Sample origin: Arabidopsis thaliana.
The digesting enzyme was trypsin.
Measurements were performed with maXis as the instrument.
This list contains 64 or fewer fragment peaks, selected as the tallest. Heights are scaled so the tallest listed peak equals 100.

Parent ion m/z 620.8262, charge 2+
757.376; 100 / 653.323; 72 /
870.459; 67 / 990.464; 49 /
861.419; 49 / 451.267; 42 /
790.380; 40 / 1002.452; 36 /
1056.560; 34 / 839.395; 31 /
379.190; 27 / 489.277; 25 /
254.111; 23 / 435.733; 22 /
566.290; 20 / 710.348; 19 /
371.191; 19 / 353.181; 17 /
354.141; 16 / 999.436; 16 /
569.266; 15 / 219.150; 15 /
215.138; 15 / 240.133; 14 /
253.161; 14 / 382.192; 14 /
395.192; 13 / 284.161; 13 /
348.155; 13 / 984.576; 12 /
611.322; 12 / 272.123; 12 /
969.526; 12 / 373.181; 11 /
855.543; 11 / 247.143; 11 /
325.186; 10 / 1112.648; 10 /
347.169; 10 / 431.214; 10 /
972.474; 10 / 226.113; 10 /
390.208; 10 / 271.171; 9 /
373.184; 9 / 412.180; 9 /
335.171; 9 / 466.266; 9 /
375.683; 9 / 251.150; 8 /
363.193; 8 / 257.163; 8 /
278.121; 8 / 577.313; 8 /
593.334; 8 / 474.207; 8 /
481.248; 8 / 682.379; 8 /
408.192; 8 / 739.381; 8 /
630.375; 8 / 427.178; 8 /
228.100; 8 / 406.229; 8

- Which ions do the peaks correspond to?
  757.376  y6
870.459  y7
1056.560  y9
379.190  y6++
489.277  y4
254.111  b3-H2O
435.733  y7++
371.191  b4
353.181  b4-H2O
382.192  internal LHM
284.161  internal PSV
272.123  b3
969.526  y8
390.208  y3
373.184  y3-NH3
466.266  b5-H2O
577.313  y10++
481.248  b9-H2O++

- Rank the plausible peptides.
  SPSVLHMVQSR (99%)

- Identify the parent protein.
  Glycine-rich domain-containing protein 1 (GRDP1, Q9ZQ47), residues 466 to 476 (not unique: other genes encoding it, 5).

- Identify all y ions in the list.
  y3, y4, y6, y7, y8, y9 and y10.